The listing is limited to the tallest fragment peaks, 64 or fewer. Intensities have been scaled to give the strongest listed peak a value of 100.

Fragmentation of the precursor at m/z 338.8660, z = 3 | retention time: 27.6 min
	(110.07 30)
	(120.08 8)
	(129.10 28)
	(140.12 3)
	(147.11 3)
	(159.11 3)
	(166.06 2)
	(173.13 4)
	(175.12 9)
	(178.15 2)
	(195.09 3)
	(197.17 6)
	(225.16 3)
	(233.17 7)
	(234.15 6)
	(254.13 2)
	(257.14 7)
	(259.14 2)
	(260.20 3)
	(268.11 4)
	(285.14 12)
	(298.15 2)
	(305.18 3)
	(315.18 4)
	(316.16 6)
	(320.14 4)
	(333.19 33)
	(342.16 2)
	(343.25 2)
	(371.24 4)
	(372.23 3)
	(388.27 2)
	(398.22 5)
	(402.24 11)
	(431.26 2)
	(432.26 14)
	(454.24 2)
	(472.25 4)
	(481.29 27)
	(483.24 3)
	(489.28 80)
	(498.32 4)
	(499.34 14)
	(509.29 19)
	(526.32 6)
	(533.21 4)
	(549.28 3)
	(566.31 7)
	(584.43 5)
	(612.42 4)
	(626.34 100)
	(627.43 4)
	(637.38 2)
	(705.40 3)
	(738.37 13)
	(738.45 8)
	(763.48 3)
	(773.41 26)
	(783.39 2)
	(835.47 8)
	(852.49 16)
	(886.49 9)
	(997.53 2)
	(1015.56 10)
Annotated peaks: H immonium 110.07; F immonium 120.08; y1 175.12; int. HG 195.09; b2-NH3 225.16; int. FH-CO 257.14; y2-NH3 259.14; int. FH 285.14; y3-H2O 315.18; y3-NH3 316.16; y3 333.19; int. FHG 342.16; b3-H2O 371.24; b3-NH3 372.23; int. IFH 398.22; y4 432.26; y5-NH3 472.25; y5 489.28; a4 498.32; b4-NH3 509.29; b4 526.32; b5-NH3 566.31; y6 626.34; y7 773.41; y8 886.49
Likeliest peptide: KIFHGVGTR - 99%
PTMs: none
Calculated monoisotopic mass: 1013.5770 Da
Backbone bonds with an ion: 7 of 8
Species: Homo sapiens
Measured neutral mass: 1013.576 Da

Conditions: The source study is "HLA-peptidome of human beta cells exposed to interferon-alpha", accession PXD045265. The sample under study is from Homo sapiens. Recorded for this sample: strain: ECN90 beta-cell line; material: pancreatic beta cells; treatment: interferon-alpha; fraction: even HPLC fractions pool. Was there a digestion step? No, the peptides were measured without protease treatment. For these measurements the instrument was Q Exactive HF.